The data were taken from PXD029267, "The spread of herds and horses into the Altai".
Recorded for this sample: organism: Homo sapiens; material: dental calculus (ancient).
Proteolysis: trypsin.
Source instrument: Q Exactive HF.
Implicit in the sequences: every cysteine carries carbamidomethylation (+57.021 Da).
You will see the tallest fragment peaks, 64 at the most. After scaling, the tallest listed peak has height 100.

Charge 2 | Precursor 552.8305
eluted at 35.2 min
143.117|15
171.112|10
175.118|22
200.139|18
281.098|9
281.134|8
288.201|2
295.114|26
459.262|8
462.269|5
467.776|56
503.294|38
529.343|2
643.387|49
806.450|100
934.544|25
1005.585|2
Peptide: VAKYNQLLR
Confidence: confident, 99%
Elemental formula: C50H85N15O13; Calculated monoisotopic mass: 1103.6451 Da; Bonds covered: 7 of 8
Marked peaks:
  806.450 y6
  467.776 y7 2+
  643.387 y5
  503.294 y8 2+
  934.544 y7
  175.118 y1
  200.139 int. AK
  143.117 a2
  171.112 b2
  459.262 y7-NH3 2+
  462.269 b4
  1005.585 y8
  529.343 y4
  288.201 y2